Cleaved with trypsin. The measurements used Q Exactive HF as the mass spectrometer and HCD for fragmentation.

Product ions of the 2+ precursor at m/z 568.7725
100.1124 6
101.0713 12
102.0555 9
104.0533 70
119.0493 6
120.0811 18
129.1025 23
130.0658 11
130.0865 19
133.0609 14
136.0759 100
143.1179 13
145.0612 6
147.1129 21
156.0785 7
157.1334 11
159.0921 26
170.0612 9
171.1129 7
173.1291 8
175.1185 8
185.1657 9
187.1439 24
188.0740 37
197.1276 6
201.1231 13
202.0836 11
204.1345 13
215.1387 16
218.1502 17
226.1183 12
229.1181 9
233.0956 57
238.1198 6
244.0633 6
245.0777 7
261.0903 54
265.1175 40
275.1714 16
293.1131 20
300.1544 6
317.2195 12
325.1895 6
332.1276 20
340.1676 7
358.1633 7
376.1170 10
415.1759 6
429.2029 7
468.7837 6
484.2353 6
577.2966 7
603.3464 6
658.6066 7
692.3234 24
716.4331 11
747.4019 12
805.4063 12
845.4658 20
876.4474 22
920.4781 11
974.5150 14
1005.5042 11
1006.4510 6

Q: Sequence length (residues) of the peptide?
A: Length: 10 residues.

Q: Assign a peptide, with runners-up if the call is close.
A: MEAIDEMVAK
Confidence: almost certain

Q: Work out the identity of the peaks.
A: {"imm. E": 102.0555, "imm. M": 104.0533, "y1-H2O": 129.1025, "y1-NH3": 130.0865, "y1": 147.1129, "y2-NH3": 201.1231, "y2": 218.1502, "a2": 233.0956, "b2": 261.0903, "internal-AID": 300.1544, "y3": 317.2195, "b3": 332.1276, "internal-IDE": 358.1633, "internal-DEM": 376.1170, "y5": 577.2966, "y6": 692.3234, "y7": 805.4063, "y8": 876.4474, "y9": 1005.5042}

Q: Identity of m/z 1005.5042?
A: m/z 1005.5042 is assigned as y9, that is, the last 9 residues (EAIDEMVAK), charge 1+.

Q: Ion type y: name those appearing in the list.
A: y1, y2, y3, y5, y6, y7, y8 and y9.